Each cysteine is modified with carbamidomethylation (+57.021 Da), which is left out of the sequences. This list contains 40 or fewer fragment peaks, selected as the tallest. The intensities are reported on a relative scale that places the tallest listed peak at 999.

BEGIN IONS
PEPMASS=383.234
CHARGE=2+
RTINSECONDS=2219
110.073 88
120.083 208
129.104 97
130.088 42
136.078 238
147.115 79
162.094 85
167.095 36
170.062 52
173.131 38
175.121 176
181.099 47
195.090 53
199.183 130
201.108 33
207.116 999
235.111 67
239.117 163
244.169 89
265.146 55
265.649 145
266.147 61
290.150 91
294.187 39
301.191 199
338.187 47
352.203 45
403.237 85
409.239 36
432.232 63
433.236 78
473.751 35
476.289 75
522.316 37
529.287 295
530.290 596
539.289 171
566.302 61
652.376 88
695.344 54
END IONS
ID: ILSGTFK, probability 90%
Monoisotopic mass: 764.4432 Da
Explained intensity: 15%
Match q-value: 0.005
Order taken from the database: S3-T5
What each peak is: {"120.083": "F immonium", "130.088": "y1-NH3", "147.115": "y1", "199.183": "a2", "294.187": "y2", "539.289": "y5", "652.376": "y6"}

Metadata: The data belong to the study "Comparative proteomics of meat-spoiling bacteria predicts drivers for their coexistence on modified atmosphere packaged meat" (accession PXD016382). Sample conditions: material: bacterial cells; medium: meat simulation medium; time: exponential growth phase. Cleavage enzyme: trypsin. Instrument = Q Exactive HF-X; fragmentation = HCD.